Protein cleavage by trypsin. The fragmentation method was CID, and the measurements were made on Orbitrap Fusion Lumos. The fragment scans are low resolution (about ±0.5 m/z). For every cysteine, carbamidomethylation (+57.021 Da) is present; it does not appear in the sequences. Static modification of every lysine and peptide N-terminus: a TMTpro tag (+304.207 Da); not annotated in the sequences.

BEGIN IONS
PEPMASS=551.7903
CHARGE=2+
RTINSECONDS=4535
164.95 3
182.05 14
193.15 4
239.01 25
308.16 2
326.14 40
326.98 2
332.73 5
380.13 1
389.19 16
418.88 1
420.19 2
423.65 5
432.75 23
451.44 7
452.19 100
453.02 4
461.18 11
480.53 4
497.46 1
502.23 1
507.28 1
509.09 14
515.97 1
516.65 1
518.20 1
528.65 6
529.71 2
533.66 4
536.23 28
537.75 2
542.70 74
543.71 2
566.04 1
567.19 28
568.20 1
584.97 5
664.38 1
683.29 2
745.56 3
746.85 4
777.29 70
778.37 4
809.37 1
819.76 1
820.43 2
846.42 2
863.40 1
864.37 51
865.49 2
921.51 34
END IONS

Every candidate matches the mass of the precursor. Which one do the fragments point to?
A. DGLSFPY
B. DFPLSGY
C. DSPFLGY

B
b and y ions with a match: 4 for A, 11 for B and 7 for C.

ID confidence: 99%
Fragment ions: 182.05 (y1 +Y) | 239.01 (y2 +G) | 326.14 (y3 +S) | 536.23 (y5 +PL) | 420.19 (b1 +D) | 567.19 (b2 +F) | 777.29 (b4 +PL) | 864.37 (b5 +S) | 921.51 (b6 +G) | 308.16 (y3-H2O) | 846.42 (b5-H2O) | 542.70 (precursor-H2O²⁺) | 568.20 (b2 isotope) | 778.37 (b4 isotope) | 865.49 (b5 isotope)